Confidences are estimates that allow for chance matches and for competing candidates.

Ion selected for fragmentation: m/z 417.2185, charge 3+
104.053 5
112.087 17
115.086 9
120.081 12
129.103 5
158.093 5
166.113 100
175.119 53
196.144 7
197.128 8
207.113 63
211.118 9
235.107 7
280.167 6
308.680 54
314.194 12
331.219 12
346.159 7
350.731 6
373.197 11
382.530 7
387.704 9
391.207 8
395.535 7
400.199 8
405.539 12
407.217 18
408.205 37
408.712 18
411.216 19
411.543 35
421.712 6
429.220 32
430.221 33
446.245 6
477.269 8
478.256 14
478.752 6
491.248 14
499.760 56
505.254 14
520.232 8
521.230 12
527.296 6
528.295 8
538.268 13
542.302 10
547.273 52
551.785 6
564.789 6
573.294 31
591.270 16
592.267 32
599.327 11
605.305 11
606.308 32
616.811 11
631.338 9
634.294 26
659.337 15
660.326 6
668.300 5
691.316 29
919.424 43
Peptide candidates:
1) SFRNEGIDRR (prob. 99%)
Theoretical neutral mass: 1248.6323 Da; Intensity explained: 62%; Bonds covered: 8 of 9; Source protein: Lysine--tRNA ligase (lysS, B2UQ97); Protein's organism: Akkermansia muciniphila; Observed mass: 1248.634 Da; Order taken from the database: S1-F2
Peak identities: 112.087 is Imm-R-NH3 | 120.081 is Imm-F | 158.093 is y1-NH3 | 166.113 is y2^2 | 175.119 is y1 | 207.113 is a2 | 235.107 is b2 | 280.167 is y4^2 | 308.680 is y5^2 | 314.194 is y2-NH3 | 331.219 is y2 | 346.159 is b6^2 | 373.197 is y6^2 | 391.207 is b3 | 411.216 is parent-H2O^3 | 411.543 is parent-NH3^3 | 421.712 is y7-NH3^2 | 429.220 is y3-NH3 | 430.221 is y7^2 | 446.245 is y3 | 499.760 is y8-NH3^2 | 505.254 is b4 | 538.268 is b9^2 | 542.302 is y4-NH3 | 573.294 is y9-NH3^2 | 599.327 is y5-NH3 | 634.294 is b5 | 691.316 is b6 | 919.424 is b8

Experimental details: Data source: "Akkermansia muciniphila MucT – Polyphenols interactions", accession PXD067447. Derived from Akkermansia muciniphila ATCC BAA-835. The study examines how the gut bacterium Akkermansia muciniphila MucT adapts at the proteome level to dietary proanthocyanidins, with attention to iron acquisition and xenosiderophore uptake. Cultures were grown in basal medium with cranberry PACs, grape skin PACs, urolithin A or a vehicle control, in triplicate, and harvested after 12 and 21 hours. Sample conditions: strain: MucT (ATCC BAA-835); material: cells; medium: basal medium; treatment: vehicle control; time: 21 h. Digested with trypsin. The instrument was Orbitrap Exploris 480, and the fragmentation method was HCD.